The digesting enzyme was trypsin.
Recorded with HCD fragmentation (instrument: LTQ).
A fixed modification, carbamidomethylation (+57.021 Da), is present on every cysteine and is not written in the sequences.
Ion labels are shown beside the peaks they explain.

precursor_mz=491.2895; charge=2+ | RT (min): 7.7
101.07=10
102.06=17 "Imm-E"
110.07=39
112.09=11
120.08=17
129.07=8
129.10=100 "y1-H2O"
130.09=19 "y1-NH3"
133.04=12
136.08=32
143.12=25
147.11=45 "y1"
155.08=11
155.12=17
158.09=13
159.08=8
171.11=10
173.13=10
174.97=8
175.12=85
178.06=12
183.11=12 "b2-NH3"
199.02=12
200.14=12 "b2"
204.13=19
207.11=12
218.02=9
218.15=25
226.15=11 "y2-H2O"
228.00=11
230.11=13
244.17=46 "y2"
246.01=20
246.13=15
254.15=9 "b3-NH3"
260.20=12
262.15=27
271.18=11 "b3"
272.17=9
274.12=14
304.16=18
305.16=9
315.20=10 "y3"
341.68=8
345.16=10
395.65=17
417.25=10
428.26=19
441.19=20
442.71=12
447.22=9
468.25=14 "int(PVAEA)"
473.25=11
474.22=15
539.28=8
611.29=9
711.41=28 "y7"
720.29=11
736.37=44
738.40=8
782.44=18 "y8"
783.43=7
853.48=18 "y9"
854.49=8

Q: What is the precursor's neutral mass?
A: 980.564 Da, where the mass equals 2 times (m/z − 1.00728).

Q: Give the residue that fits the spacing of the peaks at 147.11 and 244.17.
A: The gap is 97.06, which matches proline (P), residue mass 97.05.

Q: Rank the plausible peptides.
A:
- KAAPVAEAPK, 0.99

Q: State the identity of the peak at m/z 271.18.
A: The ion b3 accounts for m/z 271.18: the first 3 residues (KAA), charge 1+.

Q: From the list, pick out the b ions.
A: b2 and b3.